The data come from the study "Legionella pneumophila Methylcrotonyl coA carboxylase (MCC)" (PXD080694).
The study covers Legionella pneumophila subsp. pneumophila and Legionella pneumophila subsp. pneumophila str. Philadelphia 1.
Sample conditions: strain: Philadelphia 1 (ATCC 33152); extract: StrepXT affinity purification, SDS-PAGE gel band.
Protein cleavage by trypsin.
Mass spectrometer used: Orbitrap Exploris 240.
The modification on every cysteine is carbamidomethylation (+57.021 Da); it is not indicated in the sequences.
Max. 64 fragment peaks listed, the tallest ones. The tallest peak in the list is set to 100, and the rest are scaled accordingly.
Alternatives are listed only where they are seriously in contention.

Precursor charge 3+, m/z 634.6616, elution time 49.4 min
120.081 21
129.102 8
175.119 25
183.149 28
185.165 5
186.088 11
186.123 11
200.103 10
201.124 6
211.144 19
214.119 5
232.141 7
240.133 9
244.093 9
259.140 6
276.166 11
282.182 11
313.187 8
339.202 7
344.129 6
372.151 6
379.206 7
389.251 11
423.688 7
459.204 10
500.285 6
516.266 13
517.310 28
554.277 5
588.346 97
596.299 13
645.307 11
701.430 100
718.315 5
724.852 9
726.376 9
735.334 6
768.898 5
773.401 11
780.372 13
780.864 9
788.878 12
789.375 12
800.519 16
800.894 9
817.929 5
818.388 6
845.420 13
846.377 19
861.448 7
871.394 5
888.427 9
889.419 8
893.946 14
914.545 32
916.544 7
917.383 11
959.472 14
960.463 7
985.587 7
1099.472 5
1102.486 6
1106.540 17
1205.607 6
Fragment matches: no assignments
Call: no peptide assigned
Observed mass: 1900.963 Da